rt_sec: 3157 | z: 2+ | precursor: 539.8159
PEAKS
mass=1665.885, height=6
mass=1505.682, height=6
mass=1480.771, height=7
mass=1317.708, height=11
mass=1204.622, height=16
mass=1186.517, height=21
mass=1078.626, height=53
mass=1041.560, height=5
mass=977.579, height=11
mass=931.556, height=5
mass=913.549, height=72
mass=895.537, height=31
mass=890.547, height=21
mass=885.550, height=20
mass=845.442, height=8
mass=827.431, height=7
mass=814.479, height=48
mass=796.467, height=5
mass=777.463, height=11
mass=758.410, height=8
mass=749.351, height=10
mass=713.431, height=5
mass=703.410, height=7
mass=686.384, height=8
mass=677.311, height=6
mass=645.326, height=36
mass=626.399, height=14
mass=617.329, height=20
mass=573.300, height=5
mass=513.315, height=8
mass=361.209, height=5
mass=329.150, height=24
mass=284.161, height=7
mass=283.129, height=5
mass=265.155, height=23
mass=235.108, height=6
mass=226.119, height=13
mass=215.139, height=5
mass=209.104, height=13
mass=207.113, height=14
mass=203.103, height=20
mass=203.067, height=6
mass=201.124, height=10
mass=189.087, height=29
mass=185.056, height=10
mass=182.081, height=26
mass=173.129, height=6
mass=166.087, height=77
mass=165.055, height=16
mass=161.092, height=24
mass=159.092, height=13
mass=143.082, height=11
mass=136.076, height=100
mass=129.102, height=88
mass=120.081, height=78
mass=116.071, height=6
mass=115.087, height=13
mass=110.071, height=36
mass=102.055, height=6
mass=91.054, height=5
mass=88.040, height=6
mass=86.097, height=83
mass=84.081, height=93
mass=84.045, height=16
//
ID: TSIDRLKVF
Est. probability: 99%
Modifications: none | Molecular formula: C49H83N13O14 | Theoretical neutral mass: 1077.6182 Da | Precursor mass error: -0.9 ppm | Protein: Apolipoprotein L3 (APOL3, O95236) | Residues: 258-266 | Taxon: Homo sapiens | Measured neutral mass: 1077.617 Da
Assigned peaks: 84.081 [imm(K-NH3)], 86.097 [imm(L/I)], 88.040 [imm(D)], 120.081 [imm(F)], 161.092 [a2], 166.087 [y1], 189.087 [b2], 265.155 [y2], 284.161 [b3-H2O], 513.315 [int. DRLK], 573.300 [b5], 686.384 [b6], 777.463 [y6], 796.467 [b7-H2O], 814.479 [b7], 885.550 [a8], 890.547 [y7], 895.537 [b8-H2O], 913.549 [b8], 977.579 [y8], 1078.626 [precursor]
Another precursor seems to contribute: KADEKKFWGKYLYEIARRHPY, 5+, precursor 540.49. Ions: 182.081 [y1], 1041.560 [y8], 1204.622 [y9], 1317.708 [y10], 1480.771 [y11], 1665.885 [y13]

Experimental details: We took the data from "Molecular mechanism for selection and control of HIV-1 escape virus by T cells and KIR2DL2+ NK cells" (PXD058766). The study covers Homo sapiens and Human immunodeficiency virus 1. Recorded for this sample: strain: CD4.221-C*12:02; material: B lymphoblastoid cells; treatment: HIV-1 NL4-3 PolV472A infection; genotype: virus Pol V472A mutant; time: 3 days post infection; extract: HLA class I peptides (W6/32 immunoprecipitation); fraction: even fraction pool. The experiment did not involve protease digestion of the sample. Acquisition was done on Q Exactive HF.